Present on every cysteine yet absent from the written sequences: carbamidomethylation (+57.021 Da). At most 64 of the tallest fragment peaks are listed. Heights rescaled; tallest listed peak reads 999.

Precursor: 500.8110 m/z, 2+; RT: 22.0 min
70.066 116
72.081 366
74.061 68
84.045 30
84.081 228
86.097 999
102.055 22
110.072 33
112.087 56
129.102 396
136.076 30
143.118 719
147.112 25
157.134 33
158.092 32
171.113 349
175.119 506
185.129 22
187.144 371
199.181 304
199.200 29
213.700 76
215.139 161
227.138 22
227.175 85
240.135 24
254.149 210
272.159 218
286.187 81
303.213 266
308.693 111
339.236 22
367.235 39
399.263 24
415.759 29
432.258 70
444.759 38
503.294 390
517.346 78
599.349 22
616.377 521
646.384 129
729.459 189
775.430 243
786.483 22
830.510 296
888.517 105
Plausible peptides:
1) AVTLIAEKR [uncertain]
2) AVTLLAEKR [uncertain]
Leucine and isoleucine cannot be told apart here.
Precursor neutral mass: 999.607 Da
Assigned peaks (best match): [(86.10, "L/I immonium"), (143.12, "a2"), (616.38, "y5"), (175.12, "y1"), (503.29, "y4"), (187.14, "int. TL-CO"), (72.08, "V immonium"), (171.11, "b2"), (199.18, "int. LI-CO"), (830.51, "y7"), (303.21, "y2"), (84.08, "K-NH3 immonium"), (272.16, "b3"), (254.15, "b3-H2O"), (729.46, "y6"), (215.14, "int. TL"), (308.69, "y5++"), (227.18, "int. LI"), (286.19, "y2-NH3"), (432.26, "y3"), (74.06, "T immonium"), (112.09, "R-NH3 immonium"), (367.24, "b4-H2O"), (157.13, "int. IA-CO"), (158.09, "y1-NH3"), (84.05, "E-H2O immonium"), (415.76, "y7++"), (399.26, "int. TLIA"), (185.13, "int. IA"), (599.35, "y5-NH3"), (102.06, "E immonium")]

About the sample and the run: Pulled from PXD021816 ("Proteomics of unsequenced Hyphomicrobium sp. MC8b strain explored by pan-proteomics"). Sample from Hyphomicrobium sp. MC8b. Cell pellets lysed in LDS buffer with bead beating; short SDS-PAGE, single gel band in-gel trypsin digestion; nanoLC C18 90-min gradient on Q Exactive HF, Top20 data-dependent HCD, label-free quantification. The sample: strain: MC8b; material: cells; medium: mineral minimal medium; time: exponential phase; genome: PRJEB40967. Proteins were proteolysed with trypsin. The peptides were measured on Q Exactive HF.